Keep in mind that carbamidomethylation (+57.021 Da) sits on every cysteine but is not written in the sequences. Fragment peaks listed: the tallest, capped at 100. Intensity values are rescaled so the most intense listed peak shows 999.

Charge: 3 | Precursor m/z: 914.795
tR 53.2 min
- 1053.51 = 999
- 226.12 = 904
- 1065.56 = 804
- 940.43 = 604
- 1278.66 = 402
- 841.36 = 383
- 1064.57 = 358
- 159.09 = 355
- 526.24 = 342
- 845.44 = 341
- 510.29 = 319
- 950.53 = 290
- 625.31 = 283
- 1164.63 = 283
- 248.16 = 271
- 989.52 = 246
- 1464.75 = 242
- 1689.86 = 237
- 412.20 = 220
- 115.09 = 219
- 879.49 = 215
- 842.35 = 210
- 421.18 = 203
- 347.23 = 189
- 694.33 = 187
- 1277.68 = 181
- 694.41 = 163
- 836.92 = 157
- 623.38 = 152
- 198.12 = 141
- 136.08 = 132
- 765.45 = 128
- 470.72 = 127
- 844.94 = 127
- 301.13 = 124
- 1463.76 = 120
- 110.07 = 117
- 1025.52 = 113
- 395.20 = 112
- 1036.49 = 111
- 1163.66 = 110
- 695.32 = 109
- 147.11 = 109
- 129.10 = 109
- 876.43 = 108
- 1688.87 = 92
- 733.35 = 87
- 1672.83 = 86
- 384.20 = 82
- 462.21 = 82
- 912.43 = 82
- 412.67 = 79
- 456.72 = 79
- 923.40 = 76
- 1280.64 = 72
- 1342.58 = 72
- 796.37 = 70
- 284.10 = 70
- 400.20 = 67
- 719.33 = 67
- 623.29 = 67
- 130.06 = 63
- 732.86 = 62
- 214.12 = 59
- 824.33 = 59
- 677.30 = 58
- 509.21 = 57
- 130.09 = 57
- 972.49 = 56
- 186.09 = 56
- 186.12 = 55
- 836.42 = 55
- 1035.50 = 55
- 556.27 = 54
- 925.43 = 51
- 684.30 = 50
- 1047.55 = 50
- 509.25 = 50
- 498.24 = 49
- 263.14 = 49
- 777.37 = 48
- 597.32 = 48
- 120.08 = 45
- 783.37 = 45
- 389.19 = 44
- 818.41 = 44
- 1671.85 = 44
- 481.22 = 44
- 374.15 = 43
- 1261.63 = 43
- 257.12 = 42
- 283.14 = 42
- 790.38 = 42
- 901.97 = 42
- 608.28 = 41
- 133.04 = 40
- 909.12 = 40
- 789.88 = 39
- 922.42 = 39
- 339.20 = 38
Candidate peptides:
* GSIHNNAM[Oxidation]VLPQWNVN[Deamidated]ANAALYVTK, probability 55%
* GSIHNNAM[Oxidation]VLPQWN[Deamidated]VNANAALYVTK, probability 30%
* GSIHNNAM[Oxidation]VLPQ[Deamidated]WNVNANAALYVTK, probability 5%
Localization is not certain.
Interpreted peaks (first sequence):
110.07	immonium H
129.10	y1-H2O
130.09	y1-NH3
136.08	immonium Y
147.11	y1
159.09	immonium W
186.09	int. NA
186.12	int. NV-CO
198.12	int. PQ-CO
214.12	int. NV
226.12	int. PQ
248.16	y2
257.12	int. ANA
263.14	int. YV
301.13	int. WN
339.20	int. LPQ
347.23	y3
395.20	b4
400.20	int. WNV
412.20	int. PQW
412.67	b8-NH3(2+)
421.18	b8(2+)
462.21	b9-NH3(2+)
470.72	b9(2+)
509.25	b5
510.29	y4
526.24	int. PQWN
623.29	b6
623.38	y5
625.31	int. PQWNV
677.30	b7-NH3
694.33	b7
694.41	y6
732.86	b13(2+)
765.45	y7
777.37	b8-CH4SO
789.88	b14(2+)
790.38	b14(2+) 13C
824.33	b8-NH3
836.42	y15-H2O(2+)
836.92	y15-NH3(2+)
841.36	b8
845.44	y15(2+)
876.43	b9-CH4SO
879.49	y8
901.97	y16(2+)
909.12	precursor-NH3(3+)
912.43	a9
922.42	b9-H2O
923.40	b9-NH3
940.43	b9
950.53	y9
989.52	b10-CH4SO
1025.52	a10
1035.50	b10-H2O
1036.49	b10-NH3
1047.55	y10-H2O
1053.51	b10
1065.56	y10
1164.63	y11
1278.66	y12
1464.75	y13
1671.85	y15-H2O
1672.83	y15-NH3
1689.86	y15

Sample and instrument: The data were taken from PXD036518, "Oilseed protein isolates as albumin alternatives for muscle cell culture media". Experimental condition: organism: Brassica napus; material: rapeseed protein isolate; extract: alkaline extraction, acid precipitation, soluble at pH 7.2, ultrafiltration 3 kDa. The digesting enzyme was trypsin. The measurements used Orbitrap Exploris 480 as the mass spectrometer and HCD for fragmentation.